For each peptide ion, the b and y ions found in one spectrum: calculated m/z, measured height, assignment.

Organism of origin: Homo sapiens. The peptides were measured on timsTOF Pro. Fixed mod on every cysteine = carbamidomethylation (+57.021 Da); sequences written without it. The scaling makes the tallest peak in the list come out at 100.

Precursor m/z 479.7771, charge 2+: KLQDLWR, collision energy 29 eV
242.186 16 b2
361.198 13 y2
370.245 24 b3
474.282 44 y3
485.272 22 b4
589.309 67 y4
717.368 100 y5
784.435 14 b6
830.452 98 y6

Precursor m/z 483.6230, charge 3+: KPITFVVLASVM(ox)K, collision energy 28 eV
339.239 100 b3
440.287 35 b4
480.249 98 y4
551.286 54 y5
587.355 38 b5
664.370 86 y6
686.424 31 b6
763.438 17 y7

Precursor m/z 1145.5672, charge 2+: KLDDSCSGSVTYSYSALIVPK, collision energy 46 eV
244.166 28 y2
343.234 100 y3
456.318 81 y4
472.240 91 b4
640.439 33 y6
719.303 69 b6
863.356 40 b8
890.535 53 y8
1049.457 27 b10
1140.630 14 y10
1150.505 12 b11

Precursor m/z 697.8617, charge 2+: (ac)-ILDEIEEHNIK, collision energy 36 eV
260.197 29 y2
269.186 33 b2
374.240 21 y3
384.213 100 b3
511.299 60 y4
513.255 35 b4
626.340 23 b5
640.341 39 y5
755.382 17 b6
769.384 88 y6
882.468 50 y7
884.425 5 b7
1011.511 27 y8
1021.484 21 b8
1126.537 46 y9
1135.527 18 b9
1239.622 34 y10
1248.611 25 b10

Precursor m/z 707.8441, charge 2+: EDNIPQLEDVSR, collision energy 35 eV
245.077 21 b2
262.151 8 y2
359.120 32 b3
361.219 14 y3
472.204 24 b4
476.246 7 y4
569.257 2 b5
605.289 13 y5
697.315 5 b6
718.373 17 y6
810.399 2 b7
846.432 8 y7
939.442 3 b8
943.484 100 y8
1056.568 5 y9
1170.611 3 y10

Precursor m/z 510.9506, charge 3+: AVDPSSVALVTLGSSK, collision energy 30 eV
234.145 47 y2
378.198 81 y4
491.282 58 y5
557.257 57 b6
592.330 87 y6
656.325 13 b7
691.398 87 y7
727.362 26 b8
804.483 100 y8
840.446 52 b9
875.520 51 y9